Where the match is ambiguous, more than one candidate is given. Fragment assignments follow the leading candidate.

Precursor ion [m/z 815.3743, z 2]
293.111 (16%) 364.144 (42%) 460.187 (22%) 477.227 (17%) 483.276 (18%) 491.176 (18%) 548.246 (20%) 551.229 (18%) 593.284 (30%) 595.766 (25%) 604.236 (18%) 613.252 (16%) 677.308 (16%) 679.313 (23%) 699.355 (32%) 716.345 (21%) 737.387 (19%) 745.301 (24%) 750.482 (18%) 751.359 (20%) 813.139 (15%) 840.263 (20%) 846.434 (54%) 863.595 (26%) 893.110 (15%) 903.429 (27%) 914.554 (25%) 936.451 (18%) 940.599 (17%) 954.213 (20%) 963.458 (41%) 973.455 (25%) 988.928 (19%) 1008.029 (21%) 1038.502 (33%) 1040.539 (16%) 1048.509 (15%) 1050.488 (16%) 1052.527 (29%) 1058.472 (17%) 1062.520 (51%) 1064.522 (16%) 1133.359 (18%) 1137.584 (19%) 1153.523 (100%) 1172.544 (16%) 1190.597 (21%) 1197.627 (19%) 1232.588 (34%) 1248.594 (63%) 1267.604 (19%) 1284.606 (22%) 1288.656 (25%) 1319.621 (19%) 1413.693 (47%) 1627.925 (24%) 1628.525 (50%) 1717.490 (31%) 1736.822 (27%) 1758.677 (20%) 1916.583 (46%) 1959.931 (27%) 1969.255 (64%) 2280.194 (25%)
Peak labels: 293.111 = y2-H2O+ | 364.144 = b3+ | 477.227 = b4+ | 679.313 = b6+ | 716.345 = b12-NH3++ | 963.458 = b8+ | 1038.502 = y8+ | 1062.520 = b9+ | 1153.523 = y9+ | 1248.594 = b10+ | 1319.621 = b11+ | 1413.693 = y11+
Candidate sequences:
1. SEFIDSQRVWAEY, 99%
Modifications: none | Monoisotopic mass: 1628.7471 Da | Intensity explained: 28% | Backbone bonds with an ion: 9 of 12 | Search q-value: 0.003 | Protein: Pre-mRNA-processing-splicing factor 8 (PRPF8, Q6P2Q9) | Residues: 1377-1389 | Order taken from the database: S1-E2, Q7-R8, E12-Y13

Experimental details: The sample was prepared from Homo sapiens. Sample details: material: pleural effusion cells; clinical group: epithelioid malignant pleural mesothelioma; extract: HLA class I peptides (W6/32 immunoprecipitation). No protease step here; the peptides were measured undigested. The mass spectrometer used for acquisition was Bruker Daltonics timsTOF series.